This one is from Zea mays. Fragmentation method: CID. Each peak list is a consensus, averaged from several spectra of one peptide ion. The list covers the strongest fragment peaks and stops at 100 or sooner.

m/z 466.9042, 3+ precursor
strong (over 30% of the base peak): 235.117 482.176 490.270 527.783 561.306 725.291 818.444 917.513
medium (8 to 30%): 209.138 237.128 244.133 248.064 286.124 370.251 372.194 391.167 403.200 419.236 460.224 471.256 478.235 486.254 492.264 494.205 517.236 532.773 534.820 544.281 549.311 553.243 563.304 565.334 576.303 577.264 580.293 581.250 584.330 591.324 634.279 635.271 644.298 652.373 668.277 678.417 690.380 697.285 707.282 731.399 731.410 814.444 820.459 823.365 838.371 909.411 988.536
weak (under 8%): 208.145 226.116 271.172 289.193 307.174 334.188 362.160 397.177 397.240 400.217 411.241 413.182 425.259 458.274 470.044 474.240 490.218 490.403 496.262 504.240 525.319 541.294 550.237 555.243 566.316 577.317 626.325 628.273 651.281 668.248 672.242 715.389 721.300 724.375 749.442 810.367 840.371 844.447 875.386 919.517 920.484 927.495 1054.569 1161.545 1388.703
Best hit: SC[+57.0215]PHVSGIAAMLR
P(correct): 0.99
Formula: C58H99N19O17S2 | Monoisotopic mass: 1397.6908 Da | Explained intensity: 49%
Fragment assignments: 235.117 = internal PH, 237.128 = y4-NH3^2, 248.064 = b2, 271.172 = y2-NH3, 419.236 = y3, 478.235 = internal PHVSG, 482.176 = b4, 490.270 = y4, 494.205 = internal C[+57.0215]PHV, 527.783 = y10^2, 544.281 = y5-NH3, 553.243 = a5, 561.306 = y5, 576.303 = y11^2, 581.250 = b5, 668.277 = b6, 707.282 = b7-H2O, 725.291 = b7, 731.410 = y7, 810.367 = a8, 818.444 = y8, 838.371 = b8, 909.411 = b9, 917.513 = y9, 1054.569 = y10